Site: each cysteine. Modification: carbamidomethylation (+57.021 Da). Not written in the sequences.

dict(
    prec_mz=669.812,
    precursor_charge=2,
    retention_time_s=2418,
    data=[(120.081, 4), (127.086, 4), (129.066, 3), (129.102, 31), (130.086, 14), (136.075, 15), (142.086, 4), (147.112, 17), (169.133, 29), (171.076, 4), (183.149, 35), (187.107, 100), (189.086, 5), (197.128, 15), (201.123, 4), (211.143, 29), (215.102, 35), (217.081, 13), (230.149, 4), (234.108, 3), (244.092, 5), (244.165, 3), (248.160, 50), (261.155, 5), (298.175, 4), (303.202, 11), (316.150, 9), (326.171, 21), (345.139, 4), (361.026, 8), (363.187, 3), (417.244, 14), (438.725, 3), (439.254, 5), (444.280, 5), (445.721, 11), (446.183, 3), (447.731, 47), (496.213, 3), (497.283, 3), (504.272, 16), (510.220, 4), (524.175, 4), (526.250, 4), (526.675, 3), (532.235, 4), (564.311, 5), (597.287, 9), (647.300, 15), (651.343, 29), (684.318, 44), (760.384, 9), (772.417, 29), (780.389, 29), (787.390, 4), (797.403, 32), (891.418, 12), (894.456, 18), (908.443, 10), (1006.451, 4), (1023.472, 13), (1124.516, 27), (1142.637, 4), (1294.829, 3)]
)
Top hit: DVTDQESFNGVK
Estimated confidence: 0.99
Not ruled out: -
Elemental formula: C56H87N15O23
Theoretical neutral mass: 1337.6099 Da
Cleavages seen: 9 of 11
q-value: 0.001
Source protein: GTP-binding protein YPT1 (YPT1, P01123)
Species: Saccharomyces cerevisiae
Specificity: one end was not made by the enzyme
Annotated peaks:
mz,ion
147.112,y1+
303.202,y3+
417.244,y4+
564.311,y5+
651.343,y6+
780.389,y7+
908.443,y8+
1023.472,y9+
1124.516,y10+
215.102,b2+
316.150,b3+
129.102,y1-H2O+
130.086,y1-NH3+
891.418,y8-NH3+
445.721,y8-H2O++
1006.451,y9-NH3+
187.107,a2+
345.139,internal TDQ
120.081,imm F

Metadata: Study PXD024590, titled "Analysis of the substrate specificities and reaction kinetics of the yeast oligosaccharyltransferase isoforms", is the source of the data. The material is from Saccharomyces cerevisiae. Sample details: strain: BY4742 derivative; material: purified oligosaccharyltransferase complex; genotype: OST3 complex only (ost6 deletion, OST3 overexpression, OST4-1D4 tag); extract: tryptic peptides, EndoH deglycosylated. Proteins were proteolysed with trypsin. Spectra from Q Exactive, fragmentation method HCD.